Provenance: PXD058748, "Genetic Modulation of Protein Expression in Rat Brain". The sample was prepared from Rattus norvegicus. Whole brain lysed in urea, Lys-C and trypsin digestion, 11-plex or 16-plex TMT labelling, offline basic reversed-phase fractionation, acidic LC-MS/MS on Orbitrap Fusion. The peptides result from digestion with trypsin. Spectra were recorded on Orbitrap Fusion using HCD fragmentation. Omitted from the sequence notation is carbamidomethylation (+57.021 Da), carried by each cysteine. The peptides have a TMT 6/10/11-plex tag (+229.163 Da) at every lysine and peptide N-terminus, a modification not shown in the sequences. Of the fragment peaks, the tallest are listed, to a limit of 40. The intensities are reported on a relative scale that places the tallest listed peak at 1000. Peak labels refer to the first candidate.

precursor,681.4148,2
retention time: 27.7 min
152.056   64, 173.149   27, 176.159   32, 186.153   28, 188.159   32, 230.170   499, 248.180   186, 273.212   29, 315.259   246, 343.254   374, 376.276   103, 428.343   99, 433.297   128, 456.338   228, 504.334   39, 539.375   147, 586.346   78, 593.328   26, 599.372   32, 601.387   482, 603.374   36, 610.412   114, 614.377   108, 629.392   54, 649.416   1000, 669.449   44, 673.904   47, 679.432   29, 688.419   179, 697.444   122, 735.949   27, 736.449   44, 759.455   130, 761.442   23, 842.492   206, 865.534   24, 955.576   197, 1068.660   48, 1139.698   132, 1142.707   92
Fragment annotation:
cleaved tag: 230.170
a1+: 315.259
b1+: 343.254
y1+: 376.276
a2+: 428.343
y2+: 433.297
b2+: 456.338
y3+: 504.334
b3-CH4SO+: 539.375
y4+: 601.387
b3+: 603.374
b4-CH4SO+: 610.412
p-CH4SO++: 649.416
y5+: 688.419
b5-CH4SO+: 697.444
y6+: 759.455
b5+: 761.442
y7-CH4SO+: 842.492
b7-CH4SO+: 865.534
y8-CH4SO+: 955.576
Candidate: LLM[Oxidation]ASPAGK
How sure: near certain, 99%
Molecular formula: C55[13C]8H110N12[15N]2O16S; Error: -0.3 ppm; Share of listed intensity explained: 79%; Bond coverage: 8 of 8; Observed mass: 1360.815 Da; Order taken from the database: none